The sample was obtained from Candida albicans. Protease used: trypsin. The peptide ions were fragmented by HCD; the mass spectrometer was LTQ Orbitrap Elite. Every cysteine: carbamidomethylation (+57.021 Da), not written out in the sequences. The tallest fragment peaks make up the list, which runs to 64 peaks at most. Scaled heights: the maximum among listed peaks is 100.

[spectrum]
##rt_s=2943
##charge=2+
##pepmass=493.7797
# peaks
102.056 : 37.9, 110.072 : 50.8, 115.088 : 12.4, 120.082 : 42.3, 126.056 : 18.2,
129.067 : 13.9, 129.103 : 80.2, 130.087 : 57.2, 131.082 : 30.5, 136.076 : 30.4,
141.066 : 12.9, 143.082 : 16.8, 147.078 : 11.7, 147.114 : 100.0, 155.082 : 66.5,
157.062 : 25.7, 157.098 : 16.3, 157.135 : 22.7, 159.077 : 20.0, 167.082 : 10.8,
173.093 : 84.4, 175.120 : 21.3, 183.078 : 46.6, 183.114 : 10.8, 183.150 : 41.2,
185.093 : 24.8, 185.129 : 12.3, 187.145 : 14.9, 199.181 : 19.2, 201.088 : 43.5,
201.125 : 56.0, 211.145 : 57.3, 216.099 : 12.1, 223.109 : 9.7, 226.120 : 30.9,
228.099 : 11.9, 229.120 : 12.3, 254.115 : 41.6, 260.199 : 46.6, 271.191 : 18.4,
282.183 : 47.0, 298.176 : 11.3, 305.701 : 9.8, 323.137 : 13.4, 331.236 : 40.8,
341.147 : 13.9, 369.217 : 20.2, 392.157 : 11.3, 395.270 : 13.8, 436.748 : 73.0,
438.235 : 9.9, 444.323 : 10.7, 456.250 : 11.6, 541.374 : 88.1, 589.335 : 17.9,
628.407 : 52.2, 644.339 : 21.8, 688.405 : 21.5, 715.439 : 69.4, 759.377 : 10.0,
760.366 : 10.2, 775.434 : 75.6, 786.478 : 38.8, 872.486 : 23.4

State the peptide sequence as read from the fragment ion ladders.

Converting the precursor at m/z 493.7797 (2+) to neutral mass gives 985.545 Da.

y series, C-terminal residue first, counted from water plus a proton (19.018):
y1 147.114: +128.096 = K
y2 260.199: +113.085 = L/I
y3 331.236: +71.037 = A
y4 444.323: +113.087 = L/I
y5 541.374: +97.051 = P
y6 628.407: +87.033 = S
y7 715.439: +87.032 = S
y8 786.478: +71.039 = A
Delta mass, final y ion to intact peptide (MH+): 200.07 = a gap that could be A + E

Result: {200.07}ASSPLALK, incomplete where a mass is shown. Leu and Ile weigh the same, so both are written L.

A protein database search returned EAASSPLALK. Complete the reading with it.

200.07: EA, 200.080 by calculation
Whole peptide: calculated 985.544 Da, measured 985.545.

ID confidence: 99%
Matched peaks: {"147.114": "y1", "541.374": "y5", "173.093": "a2", "129.103": "y1-H2O", "715.439": "y7", "130.087": "y1-NH3", "628.407": "y6", "282.183": "int(PLA)", "260.199": "y2", "183.078": "b2-H2O", "201.088": "b2", "254.115": "b3-H2O", "331.236": "y3", "786.478": "y8", "102.056": "a1", "369.217": "int(SPLA)", "271.191": "y5++", "341.147": "b4-H2O", "395.270": "int(PLAL)", "444.323": "y4", "305.701": "y6-H2O++"}
Probable co-eluting peptide: LPSVNNTIK (2+), giving b2 211.145, b3 298.176, y5 589.335, y6 688.405, y7 775.434, y8 872.486